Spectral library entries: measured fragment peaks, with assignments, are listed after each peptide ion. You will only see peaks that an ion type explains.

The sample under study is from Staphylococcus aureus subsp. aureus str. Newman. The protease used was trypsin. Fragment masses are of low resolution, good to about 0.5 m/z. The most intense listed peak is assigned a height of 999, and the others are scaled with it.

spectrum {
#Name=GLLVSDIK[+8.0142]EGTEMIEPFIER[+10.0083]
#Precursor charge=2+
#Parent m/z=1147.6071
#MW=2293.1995
567.37 / 77 b6-H2O, 671.37 / 591 y5, 680.38 / 72 b7-H2O
698.33 / 102 b7, 782.44 / 66 y6-H2O, 799.07 / 155 y13 2+
800.51 / 344 y6, 801.50 / 78 y6 isotope, 855.44 / 343 y14 2+
913.23 / 259 y15 2+, 945.68 / 187 b9-H2O, 956.47 / 141 y16 2+
963.64 / 359 b9, 997.10 / 77 y17-H2O 2+, 1044.52 / 295 y8
1045.40 / 120 y8 isotope, 1062.65 / 130 y18 2+, 1173.64 / 204 y9
1250.66 / 119 b12, 1274.71 / 186 y10, 1331.70 / 999 y11
1332.77 / 169 y11 isotope, 1381.75 / 103 b13, 1442.72 / 260 y12-H2O
1460.74 / 872 y12, 1461.89 / 119 y12 isotope, 1476.76 / 80 b14-H2O
1494.87 / 217 b14, 1596.80 / 669 y13, 1597.78 / 114 y13 isotope
1623.82 / 493 b15, 1624.88 / 87 b15 isotope, 1709.94 / 205 y14
1824.97 / 85 y15, 1912.00 / 246 y16
}
Confidence: confident